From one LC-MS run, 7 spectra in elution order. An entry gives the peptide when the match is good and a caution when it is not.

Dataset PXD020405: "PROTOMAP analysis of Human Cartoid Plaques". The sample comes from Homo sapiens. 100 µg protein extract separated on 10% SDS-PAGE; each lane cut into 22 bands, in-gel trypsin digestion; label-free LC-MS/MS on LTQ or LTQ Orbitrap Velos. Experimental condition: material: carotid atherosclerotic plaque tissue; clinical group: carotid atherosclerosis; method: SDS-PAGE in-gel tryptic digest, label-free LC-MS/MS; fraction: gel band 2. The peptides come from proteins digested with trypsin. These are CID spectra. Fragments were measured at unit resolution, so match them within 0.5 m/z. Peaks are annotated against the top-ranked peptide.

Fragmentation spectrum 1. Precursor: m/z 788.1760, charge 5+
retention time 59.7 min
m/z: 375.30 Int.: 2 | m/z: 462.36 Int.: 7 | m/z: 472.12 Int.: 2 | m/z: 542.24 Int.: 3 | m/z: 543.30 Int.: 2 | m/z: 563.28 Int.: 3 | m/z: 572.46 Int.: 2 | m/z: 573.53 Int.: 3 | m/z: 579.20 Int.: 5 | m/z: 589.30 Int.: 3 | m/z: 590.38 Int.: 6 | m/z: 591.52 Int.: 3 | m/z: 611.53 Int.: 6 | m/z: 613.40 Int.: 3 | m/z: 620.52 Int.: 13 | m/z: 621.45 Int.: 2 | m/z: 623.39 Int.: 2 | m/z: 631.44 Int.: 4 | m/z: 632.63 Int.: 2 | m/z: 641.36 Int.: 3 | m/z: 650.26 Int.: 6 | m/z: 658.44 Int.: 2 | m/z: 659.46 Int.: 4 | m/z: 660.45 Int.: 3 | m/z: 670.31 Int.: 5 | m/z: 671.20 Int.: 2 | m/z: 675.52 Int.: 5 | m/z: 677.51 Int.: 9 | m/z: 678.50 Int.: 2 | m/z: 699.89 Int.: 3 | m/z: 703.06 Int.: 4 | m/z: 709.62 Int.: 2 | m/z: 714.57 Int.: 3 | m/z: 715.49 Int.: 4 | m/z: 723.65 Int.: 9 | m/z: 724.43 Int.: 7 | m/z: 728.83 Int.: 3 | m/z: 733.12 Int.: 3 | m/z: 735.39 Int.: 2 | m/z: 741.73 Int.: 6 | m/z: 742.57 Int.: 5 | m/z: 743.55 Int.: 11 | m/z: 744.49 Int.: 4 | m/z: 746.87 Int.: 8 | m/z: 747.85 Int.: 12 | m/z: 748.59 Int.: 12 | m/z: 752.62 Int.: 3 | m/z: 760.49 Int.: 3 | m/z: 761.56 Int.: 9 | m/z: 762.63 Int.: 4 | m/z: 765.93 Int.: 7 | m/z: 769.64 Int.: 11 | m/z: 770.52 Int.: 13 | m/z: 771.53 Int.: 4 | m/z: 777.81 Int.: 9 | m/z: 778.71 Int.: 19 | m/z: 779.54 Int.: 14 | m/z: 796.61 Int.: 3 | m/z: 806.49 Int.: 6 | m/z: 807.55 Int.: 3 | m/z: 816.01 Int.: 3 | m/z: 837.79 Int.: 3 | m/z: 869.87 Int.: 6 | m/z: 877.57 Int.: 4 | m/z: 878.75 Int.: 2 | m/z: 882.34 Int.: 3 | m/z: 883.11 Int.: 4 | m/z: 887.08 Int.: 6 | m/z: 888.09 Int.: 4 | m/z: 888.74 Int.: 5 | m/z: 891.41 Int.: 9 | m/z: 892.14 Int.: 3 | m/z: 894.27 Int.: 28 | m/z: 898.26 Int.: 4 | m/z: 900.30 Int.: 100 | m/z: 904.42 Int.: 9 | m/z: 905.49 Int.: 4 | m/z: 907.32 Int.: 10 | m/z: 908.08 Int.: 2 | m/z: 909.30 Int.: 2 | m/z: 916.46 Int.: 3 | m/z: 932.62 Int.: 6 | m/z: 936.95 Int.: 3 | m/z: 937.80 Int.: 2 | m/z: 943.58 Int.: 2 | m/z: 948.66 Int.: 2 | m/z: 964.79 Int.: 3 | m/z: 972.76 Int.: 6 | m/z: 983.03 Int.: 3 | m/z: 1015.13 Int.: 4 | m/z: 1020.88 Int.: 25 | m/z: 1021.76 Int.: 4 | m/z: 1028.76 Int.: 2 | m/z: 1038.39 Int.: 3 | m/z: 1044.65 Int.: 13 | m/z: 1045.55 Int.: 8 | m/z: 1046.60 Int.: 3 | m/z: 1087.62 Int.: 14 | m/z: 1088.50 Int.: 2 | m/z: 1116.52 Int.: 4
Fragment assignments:
375.30	y3 +SLR
462.36	y4 +S
590.38	y5 +Q
677.51	y6 +S
806.49	y7 +E
877.57	y8 +A
620.52	y12++
907.32	b16++
723.65	b19+++ +PEE
1020.88	b28+++
1087.62	b30+++ +AE
678.50	y6 M+1
807.55	y7 M+1
878.75	y8 M+1
Putative peptide: EKPKEVAENQQNQSSDPEEEKGSQPPPAAESQSSLR picked at isotope +1 (about even, 40%); alternatively EKPKEVAENQQN(deam)QSSDPEEEKGSQPPPAAESQSSLR (less likely, 15%); alternatively EKPKEVAEN(deam)QQNQSSDPEEEKGSQPPPAAESQSSLR (less likely, 10%); alternatively EKPKEVAENQQNQ(deam)SSDPEEEKGSQPPPAAESQSSLR (less likely, 5%)

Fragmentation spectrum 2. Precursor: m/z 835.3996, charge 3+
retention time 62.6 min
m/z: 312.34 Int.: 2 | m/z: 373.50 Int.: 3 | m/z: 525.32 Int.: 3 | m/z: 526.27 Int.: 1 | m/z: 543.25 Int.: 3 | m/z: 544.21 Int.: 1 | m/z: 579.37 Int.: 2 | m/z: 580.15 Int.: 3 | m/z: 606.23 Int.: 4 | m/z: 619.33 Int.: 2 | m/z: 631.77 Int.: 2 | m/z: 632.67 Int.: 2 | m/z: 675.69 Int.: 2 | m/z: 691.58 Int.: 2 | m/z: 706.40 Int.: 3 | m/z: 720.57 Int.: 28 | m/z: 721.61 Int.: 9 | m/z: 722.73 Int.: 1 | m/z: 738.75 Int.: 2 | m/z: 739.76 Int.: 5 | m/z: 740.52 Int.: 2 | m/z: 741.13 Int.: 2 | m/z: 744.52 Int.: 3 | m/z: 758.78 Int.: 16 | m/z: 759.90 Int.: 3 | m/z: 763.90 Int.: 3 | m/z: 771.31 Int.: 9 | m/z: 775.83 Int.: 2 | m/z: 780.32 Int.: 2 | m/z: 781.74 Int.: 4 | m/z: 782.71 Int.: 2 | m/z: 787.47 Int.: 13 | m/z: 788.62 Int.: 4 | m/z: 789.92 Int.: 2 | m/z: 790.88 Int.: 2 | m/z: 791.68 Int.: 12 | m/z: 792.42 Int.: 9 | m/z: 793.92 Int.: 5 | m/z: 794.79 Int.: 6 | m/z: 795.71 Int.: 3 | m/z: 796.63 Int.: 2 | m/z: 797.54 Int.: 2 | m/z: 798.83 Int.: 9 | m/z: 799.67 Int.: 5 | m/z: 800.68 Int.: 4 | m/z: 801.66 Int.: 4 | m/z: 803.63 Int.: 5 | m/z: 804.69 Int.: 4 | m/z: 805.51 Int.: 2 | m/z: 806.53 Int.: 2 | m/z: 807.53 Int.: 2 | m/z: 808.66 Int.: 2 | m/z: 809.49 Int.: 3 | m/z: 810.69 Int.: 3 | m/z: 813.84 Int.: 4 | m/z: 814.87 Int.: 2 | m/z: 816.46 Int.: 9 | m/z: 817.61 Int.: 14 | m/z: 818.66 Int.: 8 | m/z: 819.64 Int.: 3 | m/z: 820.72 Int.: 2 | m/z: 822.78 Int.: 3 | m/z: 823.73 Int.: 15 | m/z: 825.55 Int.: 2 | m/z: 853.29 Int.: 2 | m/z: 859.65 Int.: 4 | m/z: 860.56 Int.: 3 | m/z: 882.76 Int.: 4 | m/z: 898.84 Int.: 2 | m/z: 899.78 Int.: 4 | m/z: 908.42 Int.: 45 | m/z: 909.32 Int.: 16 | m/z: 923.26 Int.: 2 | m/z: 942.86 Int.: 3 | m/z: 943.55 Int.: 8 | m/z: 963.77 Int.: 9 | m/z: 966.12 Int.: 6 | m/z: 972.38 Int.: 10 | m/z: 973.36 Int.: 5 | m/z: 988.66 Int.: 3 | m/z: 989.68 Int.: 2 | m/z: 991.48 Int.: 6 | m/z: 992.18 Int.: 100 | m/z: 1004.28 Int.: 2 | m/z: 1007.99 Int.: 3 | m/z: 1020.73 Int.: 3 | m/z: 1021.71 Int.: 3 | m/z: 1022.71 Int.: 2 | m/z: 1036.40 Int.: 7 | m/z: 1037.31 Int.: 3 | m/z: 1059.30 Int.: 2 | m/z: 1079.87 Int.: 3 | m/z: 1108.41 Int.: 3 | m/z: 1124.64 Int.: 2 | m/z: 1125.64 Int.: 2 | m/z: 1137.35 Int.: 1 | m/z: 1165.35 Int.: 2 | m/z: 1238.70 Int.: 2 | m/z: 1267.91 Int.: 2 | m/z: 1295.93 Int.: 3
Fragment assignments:
908.42	y18++
972.38	y19++ +K
1007.99	y20++ +A
720.57	y22+++ +SG
787.47	y25+++ +SGG
963.77	y19-H2O++
992.18	b23-H2O++
758.78	y15++ or y24+++
816.46	y16++ or y26+++
Putative peptide: GSSGGSGAKPSDAASEAARPATSTLN(deam)R (highly likely, 85%)

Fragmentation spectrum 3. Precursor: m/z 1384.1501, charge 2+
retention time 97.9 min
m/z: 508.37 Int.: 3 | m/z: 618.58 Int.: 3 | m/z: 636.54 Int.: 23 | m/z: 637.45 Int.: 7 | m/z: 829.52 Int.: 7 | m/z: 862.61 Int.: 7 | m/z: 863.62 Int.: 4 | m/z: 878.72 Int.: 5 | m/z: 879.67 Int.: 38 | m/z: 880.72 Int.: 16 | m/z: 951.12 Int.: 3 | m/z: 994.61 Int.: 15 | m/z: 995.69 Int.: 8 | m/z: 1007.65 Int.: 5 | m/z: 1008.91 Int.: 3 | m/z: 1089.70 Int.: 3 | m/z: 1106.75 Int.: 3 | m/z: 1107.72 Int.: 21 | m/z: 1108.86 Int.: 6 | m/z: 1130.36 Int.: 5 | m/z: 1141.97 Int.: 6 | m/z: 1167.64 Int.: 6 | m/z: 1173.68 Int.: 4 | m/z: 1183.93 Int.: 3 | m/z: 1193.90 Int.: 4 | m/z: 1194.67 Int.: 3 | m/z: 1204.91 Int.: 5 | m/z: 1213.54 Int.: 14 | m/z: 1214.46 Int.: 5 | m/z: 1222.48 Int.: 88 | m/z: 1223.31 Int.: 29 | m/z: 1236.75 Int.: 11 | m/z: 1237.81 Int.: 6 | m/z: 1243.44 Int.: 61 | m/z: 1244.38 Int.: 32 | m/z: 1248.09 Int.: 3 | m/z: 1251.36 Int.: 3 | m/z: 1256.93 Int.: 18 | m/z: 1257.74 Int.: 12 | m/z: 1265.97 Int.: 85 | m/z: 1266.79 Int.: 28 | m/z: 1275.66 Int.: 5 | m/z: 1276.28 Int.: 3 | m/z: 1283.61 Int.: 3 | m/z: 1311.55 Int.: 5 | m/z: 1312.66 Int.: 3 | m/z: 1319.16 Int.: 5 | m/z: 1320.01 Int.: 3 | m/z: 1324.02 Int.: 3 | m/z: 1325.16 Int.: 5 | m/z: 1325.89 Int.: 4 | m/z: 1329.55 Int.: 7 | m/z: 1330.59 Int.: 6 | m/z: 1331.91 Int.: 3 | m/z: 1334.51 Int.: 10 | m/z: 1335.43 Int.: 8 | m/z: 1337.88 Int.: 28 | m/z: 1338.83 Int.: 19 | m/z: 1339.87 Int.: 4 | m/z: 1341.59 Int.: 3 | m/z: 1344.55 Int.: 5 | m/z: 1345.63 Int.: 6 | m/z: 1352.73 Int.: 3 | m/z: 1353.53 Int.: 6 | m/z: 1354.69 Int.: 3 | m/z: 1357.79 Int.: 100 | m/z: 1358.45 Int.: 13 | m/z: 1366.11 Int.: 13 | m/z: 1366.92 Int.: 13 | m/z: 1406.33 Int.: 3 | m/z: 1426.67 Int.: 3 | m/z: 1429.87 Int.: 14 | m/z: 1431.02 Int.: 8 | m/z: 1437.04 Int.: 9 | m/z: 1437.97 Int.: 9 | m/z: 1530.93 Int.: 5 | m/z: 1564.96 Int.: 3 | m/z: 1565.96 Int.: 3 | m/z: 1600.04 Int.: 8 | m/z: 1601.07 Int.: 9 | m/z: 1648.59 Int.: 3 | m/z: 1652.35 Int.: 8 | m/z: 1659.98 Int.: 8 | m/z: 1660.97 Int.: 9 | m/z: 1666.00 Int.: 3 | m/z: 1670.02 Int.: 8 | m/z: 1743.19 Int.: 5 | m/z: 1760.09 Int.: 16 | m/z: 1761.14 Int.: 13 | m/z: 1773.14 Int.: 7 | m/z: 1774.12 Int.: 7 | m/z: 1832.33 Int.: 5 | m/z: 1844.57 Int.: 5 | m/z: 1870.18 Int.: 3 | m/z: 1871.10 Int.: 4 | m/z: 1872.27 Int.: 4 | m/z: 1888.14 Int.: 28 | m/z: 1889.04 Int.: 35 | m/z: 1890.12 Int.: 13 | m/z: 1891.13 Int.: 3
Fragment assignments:
995.69	y8
1237.81	y10 +EI
1338.83	y11 +T
1437.97	y12 +V
1601.07	y13 +Y
1890.12	y15 +EC(cam)
878.72	b9
1007.65	b10 +E
1167.64	b11 +C(cam)
1429.87	b13 +YV
1530.93	b14 +T
1659.98	b15 +E
1773.14	b16 +I
1888.14	b17 +D
862.61	y7-H2O
636.54	b7 or y5
1339.87	y11 M+1
1431.02	b13 M+1
1660.97	b15 M+1
1774.12	b16 M+1
1889.04	b17 M+1
1891.13	y15 M+1
Putative peptide: VHSPSGALEEC(cam)YVTEIDQ(deam)DKYAVR (less likely, 35%); alternatively VHSPSGALEEC(cam)YVTEIDQDKYAVR picked at isotope +1 (less likely, 25%)
Deamidation and a 13C precursor both add about 1 Da.

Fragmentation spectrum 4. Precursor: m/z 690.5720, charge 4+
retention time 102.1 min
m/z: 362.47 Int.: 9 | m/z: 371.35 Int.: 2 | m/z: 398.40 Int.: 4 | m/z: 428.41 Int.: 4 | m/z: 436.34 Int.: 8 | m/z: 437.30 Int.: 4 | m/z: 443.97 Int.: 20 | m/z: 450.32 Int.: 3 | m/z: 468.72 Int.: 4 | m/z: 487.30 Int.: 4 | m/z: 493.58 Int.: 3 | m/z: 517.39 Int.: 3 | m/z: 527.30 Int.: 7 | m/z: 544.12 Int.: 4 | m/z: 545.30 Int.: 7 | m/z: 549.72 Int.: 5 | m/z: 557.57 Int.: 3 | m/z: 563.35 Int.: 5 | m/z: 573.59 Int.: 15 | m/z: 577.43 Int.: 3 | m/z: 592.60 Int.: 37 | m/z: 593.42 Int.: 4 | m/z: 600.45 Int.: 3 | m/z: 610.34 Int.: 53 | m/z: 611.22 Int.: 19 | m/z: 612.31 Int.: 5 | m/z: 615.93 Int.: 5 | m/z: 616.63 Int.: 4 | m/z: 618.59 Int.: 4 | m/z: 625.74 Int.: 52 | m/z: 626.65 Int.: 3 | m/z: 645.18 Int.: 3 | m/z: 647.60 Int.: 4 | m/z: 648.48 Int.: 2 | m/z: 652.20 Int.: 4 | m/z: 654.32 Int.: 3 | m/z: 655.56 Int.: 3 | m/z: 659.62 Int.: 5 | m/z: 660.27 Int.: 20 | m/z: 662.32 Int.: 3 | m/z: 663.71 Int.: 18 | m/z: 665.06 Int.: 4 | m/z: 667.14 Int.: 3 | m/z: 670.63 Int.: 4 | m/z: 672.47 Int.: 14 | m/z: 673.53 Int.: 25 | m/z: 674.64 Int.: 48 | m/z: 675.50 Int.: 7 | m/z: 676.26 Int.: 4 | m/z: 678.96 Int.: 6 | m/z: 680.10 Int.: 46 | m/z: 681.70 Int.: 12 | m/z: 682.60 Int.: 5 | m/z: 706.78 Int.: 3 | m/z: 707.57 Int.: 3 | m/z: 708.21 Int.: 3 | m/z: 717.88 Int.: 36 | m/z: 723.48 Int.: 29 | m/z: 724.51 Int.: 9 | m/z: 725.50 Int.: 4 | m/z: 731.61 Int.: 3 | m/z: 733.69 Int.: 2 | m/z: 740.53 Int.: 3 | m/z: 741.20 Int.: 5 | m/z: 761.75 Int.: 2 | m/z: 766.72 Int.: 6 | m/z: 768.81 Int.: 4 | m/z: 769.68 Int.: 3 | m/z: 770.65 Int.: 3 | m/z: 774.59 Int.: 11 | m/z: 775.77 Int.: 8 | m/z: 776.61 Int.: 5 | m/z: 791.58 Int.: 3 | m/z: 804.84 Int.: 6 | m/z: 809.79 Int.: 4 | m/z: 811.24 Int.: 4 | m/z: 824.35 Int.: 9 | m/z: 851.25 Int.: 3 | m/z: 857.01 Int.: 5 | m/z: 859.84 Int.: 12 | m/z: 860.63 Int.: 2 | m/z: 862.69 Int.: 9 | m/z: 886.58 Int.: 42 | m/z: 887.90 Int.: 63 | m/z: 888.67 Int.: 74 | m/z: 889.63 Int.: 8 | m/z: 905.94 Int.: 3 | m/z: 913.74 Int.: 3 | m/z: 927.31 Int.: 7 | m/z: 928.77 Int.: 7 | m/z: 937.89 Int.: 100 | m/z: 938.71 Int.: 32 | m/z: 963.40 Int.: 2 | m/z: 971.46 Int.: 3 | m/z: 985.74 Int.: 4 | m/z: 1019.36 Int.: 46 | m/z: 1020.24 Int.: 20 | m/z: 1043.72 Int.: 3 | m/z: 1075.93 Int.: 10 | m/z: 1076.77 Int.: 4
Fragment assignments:
436.34	y3 +TC(cam)R
610.34	y4 +C(pam)
723.48	y5 +I
362.47	y5++
886.58	y6 +Y
443.97	y6++
674.64	b12++
824.35	b15++ +PSD
859.84	b16++ +A
573.59	b16+++
887.90	b17++ +G
592.60	b17+++
937.89	b18++ +V
625.74	b18+++
1019.36	b19++ +Y
680.10	b19+++
1075.93	b20++ +I
862.69	b23+++ +C(pam)TC(cam)
611.22	y4 M+1
724.51	y5 M+1
Putative peptide: HQGSELHFPSVQPSDAGVYIC(pam)TC(cam)R (highly likely, 90%)

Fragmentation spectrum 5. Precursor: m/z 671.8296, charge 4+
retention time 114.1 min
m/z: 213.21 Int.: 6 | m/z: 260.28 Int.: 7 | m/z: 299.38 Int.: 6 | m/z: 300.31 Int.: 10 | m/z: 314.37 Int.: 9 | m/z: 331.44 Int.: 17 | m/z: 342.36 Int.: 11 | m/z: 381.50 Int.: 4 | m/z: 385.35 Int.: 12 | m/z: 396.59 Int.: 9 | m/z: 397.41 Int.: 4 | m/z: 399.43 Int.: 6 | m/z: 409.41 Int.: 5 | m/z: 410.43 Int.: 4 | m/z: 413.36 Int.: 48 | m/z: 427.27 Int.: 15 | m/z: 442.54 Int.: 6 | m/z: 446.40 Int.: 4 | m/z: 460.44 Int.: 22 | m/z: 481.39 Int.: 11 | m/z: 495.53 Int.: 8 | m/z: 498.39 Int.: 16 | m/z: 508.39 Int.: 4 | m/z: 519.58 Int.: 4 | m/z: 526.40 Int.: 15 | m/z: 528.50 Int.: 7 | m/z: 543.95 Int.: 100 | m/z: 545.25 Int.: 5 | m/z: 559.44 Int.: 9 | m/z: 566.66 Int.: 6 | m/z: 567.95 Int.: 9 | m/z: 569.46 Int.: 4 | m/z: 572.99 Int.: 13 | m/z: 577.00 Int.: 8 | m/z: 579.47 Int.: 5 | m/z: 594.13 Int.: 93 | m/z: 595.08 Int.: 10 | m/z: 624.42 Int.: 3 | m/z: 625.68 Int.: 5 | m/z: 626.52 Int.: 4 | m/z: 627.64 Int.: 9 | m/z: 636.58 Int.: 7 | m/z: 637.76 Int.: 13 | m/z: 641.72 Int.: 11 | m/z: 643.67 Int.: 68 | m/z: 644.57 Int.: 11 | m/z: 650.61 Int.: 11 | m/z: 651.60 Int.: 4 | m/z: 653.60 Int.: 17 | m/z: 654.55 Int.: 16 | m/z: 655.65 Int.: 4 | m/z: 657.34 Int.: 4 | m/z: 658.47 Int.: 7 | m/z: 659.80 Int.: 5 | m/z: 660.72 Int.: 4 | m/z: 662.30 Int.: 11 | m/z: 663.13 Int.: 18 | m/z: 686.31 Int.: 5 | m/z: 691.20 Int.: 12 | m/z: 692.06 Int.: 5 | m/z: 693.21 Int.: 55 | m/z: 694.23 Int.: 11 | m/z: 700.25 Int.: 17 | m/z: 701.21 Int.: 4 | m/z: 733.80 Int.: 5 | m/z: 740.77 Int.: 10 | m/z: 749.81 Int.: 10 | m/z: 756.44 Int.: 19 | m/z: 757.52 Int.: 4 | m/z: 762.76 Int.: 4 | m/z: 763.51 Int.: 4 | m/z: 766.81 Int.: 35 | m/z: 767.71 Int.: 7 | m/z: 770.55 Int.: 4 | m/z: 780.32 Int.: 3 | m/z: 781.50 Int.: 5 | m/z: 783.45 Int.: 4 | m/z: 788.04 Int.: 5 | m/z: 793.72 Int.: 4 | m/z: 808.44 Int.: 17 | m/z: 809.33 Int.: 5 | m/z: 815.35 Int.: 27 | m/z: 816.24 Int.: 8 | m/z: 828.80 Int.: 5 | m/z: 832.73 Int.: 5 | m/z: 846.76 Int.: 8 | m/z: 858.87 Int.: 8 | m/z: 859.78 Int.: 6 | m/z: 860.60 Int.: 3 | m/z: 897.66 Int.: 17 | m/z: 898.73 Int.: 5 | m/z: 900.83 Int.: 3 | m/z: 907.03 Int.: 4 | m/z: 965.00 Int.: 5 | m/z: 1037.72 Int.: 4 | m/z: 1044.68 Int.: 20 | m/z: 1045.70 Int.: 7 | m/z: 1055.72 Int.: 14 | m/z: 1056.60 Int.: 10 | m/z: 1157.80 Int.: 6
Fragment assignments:
331.44	y2 +RR
460.44	y8++
594.13	y11++ +PVA
693.21	y13++ +VV
766.81	y14++ +F
543.95	y15+++ +P
572.99	y16+++ +S
808.44	y22+++
700.25	b12++
749.81	b13++ +V
643.67	y12++ or y18+++
815.35	y15++ or y7-NH3
Putative peptide: FN(deam)DEHIPDSPFVVPVASLSDDARR (more likely than not, 80%)

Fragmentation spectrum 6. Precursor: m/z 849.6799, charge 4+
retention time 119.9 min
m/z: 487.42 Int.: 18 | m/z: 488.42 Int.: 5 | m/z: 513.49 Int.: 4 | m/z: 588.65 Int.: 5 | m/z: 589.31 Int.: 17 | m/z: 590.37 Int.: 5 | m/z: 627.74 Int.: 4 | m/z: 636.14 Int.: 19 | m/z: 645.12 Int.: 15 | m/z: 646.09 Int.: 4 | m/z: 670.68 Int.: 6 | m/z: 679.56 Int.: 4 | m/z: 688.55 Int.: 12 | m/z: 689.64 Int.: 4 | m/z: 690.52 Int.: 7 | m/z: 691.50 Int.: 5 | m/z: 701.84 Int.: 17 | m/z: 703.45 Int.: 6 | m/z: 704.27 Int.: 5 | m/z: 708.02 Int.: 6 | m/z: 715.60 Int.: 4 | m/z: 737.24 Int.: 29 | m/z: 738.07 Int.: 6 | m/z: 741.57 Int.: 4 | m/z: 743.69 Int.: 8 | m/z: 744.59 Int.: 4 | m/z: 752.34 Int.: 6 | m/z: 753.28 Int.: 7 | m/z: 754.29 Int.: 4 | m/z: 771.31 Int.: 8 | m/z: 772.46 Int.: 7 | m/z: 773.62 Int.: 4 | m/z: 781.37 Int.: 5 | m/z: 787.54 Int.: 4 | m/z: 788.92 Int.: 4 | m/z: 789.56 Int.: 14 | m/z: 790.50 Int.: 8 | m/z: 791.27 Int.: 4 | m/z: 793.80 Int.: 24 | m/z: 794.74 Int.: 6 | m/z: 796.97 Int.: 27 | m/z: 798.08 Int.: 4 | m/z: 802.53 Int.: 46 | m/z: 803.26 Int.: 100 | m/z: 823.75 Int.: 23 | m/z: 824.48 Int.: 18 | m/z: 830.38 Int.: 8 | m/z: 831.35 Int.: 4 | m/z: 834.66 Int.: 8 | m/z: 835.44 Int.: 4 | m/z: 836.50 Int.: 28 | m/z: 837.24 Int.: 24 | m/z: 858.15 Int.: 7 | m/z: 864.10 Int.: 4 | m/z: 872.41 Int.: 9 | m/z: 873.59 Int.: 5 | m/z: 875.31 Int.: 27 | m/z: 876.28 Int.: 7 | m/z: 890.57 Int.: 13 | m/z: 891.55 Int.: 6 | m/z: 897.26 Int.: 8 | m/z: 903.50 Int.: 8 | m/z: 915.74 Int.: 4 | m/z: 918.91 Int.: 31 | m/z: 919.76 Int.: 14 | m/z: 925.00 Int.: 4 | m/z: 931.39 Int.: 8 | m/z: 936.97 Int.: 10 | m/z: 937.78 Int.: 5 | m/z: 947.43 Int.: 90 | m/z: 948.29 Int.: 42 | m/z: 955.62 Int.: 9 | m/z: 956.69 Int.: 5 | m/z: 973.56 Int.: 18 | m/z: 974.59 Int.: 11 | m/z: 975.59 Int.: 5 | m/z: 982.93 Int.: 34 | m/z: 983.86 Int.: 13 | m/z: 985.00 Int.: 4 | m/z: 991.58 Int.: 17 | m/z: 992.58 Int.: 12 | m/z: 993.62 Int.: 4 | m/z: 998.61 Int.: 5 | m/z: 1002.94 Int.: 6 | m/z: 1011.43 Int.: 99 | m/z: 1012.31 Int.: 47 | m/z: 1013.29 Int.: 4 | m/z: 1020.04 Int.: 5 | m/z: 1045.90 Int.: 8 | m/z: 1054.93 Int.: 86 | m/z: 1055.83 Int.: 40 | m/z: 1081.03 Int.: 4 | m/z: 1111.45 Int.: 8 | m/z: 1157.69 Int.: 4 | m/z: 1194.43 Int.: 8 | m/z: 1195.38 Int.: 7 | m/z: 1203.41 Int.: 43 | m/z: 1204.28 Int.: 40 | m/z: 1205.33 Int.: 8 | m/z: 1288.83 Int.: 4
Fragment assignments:
918.91	y16++
947.43	y17++ +G
982.93	y18++ +A
1011.43	y19++ +G
1111.45	y21++ +LS
1203.41	y23++ +PS
802.53	y23+++
836.50	y24+++ +T
589.31	b5
890.57	b8 +TVT
991.58	b9 +T
824.48	b17++
771.31	b7-H2O
872.41	b8-H2O
645.12	y11++ or b12++
973.56	y18-H2O++ or b9-H2O
1054.93	y20++ or b21++
590.37	b5 M+1
873.59	b8-H2O M+1
891.55	b8 M+1
992.58	b9 M+1
Putative peptide: C(cam)EE(me)GVTVTTPSLSGAGSYLALPALTNTHHELR (about even, 45%); alternatively C(cam)E(me)EGVTVTTPSLSGAGSYLALPALTNTHHELR (about even, 40%)
Localization is not certain.

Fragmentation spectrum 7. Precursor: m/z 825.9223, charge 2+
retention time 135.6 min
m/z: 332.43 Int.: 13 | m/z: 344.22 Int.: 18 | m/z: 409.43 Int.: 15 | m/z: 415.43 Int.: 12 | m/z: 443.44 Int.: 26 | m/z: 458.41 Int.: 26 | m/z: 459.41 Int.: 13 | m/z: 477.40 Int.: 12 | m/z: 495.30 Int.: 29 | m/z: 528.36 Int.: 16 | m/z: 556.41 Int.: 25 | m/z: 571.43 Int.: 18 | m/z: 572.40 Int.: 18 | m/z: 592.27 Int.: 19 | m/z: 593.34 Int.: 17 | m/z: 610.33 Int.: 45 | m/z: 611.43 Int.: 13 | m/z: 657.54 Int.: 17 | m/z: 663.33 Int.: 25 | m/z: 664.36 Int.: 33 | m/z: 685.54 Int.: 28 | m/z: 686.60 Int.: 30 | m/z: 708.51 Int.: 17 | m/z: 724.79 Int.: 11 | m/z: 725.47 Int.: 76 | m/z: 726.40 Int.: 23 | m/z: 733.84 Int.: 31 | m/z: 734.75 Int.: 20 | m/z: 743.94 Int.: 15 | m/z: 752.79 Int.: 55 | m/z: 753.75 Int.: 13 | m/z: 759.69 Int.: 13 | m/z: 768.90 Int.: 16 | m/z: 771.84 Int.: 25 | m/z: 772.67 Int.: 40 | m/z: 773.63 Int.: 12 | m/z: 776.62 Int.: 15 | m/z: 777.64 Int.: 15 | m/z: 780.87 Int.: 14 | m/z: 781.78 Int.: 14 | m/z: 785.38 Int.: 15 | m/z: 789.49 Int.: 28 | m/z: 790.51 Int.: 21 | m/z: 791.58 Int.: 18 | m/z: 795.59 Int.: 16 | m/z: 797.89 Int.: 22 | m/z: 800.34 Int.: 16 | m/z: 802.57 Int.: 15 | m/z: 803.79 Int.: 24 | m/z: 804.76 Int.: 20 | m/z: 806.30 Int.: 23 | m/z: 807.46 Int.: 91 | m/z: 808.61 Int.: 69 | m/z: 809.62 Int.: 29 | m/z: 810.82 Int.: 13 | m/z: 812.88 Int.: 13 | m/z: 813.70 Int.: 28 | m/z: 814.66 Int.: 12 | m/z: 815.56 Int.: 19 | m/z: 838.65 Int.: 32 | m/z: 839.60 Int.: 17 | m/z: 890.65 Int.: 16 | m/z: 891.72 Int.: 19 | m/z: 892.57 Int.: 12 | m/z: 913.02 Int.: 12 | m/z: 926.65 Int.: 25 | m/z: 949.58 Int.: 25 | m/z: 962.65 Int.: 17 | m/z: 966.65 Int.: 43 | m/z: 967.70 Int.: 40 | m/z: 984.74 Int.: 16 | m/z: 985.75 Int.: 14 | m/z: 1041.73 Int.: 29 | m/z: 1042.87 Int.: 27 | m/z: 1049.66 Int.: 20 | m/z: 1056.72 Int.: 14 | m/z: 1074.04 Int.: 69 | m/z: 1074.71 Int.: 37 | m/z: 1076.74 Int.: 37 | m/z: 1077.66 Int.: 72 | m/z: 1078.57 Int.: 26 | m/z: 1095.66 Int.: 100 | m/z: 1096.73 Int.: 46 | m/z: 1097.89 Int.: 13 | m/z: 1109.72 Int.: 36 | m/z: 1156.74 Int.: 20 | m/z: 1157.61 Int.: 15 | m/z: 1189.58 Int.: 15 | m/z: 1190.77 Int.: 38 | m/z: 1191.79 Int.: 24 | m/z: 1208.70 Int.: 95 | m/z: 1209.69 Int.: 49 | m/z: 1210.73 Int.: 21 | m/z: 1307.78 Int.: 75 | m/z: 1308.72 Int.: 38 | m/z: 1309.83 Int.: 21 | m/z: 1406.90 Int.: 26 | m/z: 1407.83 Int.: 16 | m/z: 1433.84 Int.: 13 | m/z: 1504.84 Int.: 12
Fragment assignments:
332.43	y3 +NAK
495.30	y4 +Y
610.33	y5 +D
725.47	y6 +D
838.65	y7 +L
966.65	y8 +Q
1095.66	y9 +E
1208.70	y10 +L
1307.78	y11 +V
1406.90	y12 +V
752.79	y13++ +P
344.22	b3 +FPV
443.44	b4 +V
556.41	b5 +L
685.54	b6 +E
813.70	b7 +Q
926.65	b8 +L
1041.73	b9 +D
1156.74	b10 +D
1433.84	b12 +YN
1504.84	b13 +A
477.40	y4-H2O
949.58	y8-NH3
795.59	b7-H2O
415.43	a4
657.54	a6
611.43	y5 M+1
726.40	y6 M+1
814.66	b7 M+1
839.60	y7 M+1
1096.73	y9 M+1
1157.61	b10 M+1
1209.69	y10 M+1
1308.72	y11 M+1
1407.83	y12 M+1
Putative peptide: FPVVLEQLDDYNAK (almost certain, 99%)